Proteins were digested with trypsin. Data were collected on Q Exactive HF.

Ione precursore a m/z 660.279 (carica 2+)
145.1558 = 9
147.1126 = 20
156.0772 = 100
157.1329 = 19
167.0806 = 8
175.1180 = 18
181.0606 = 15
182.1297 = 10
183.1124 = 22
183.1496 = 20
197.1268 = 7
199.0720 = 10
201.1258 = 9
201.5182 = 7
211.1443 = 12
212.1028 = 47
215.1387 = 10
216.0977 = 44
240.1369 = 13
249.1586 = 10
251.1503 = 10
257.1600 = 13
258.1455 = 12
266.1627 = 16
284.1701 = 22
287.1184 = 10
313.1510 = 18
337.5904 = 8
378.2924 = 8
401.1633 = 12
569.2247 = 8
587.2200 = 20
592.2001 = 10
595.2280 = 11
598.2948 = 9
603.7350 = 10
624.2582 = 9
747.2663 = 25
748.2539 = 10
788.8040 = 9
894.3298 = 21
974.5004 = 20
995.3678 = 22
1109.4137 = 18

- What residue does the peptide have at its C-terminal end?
  H (histidine).

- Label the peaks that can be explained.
  156.0772 y1 +H, 287.1184 y2 +M, 401.1633 y3 +N, 587.2200 y5 +GE, 747.2663 y6 +C[+57.0215], 894.3298 y7 +F, 995.3678 y8 +T, 1109.4137 y9 +N, 603.7350 y10++ +P, 211.1443 b2 +LP, 569.2247 y5-H2O, 595.2280 y10-NH3++, 183.1496 a2, 313.1510 internal-PNT

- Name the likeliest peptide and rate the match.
  LPNTFC[+57.0215]GENMH 99%

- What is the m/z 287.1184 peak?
  m/z 287.1184: y2, the last 2 residues (MH), charge 1+.

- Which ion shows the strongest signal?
  For m/z 156.0772, the assignment is y1: the last residue (H), charge 1+.

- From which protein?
  Cysteine-rich secretory protein 1 (CRISP1, P54107), residues 94 to 104.

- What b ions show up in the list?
  b2.